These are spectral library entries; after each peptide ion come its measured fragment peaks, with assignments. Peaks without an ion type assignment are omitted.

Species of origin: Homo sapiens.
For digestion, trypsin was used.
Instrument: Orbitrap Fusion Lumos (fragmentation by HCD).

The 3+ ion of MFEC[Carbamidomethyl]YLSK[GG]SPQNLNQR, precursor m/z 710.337
175.119 14 y1
251.121 51 a2
279.116 19 b2
324.102 8 int(C[Carbamidomethyl]Y)
330.178 10 int(SK[GG])
408.161 12 b3
417.214 17 y3
435.235 20 y7 2+
453.141 9 int(EC[Carbamidomethyl]Y)
530.302 11 y4
644.348 27 y5
772.409 17 y6
869.456 100 y7
925.938 12 y14 2+
956.494 52 y8
1198.628 14 y9
1285.654 27 y10
1398.746 13 y11
Probability: 99%

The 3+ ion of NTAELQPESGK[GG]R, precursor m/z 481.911
188.103 18 a2
201.088 12 int(AE)
216.098 23 b2
242.148 9 int(LQ)
394.208 30 y6 2+
398.168 12 b4-H2O
416.176 14 b4
474.278 16 y3
561.311 50 y4
672.351 13 y5-H2O
690.352 20 y5
787.407 100 y6
Probability: 99%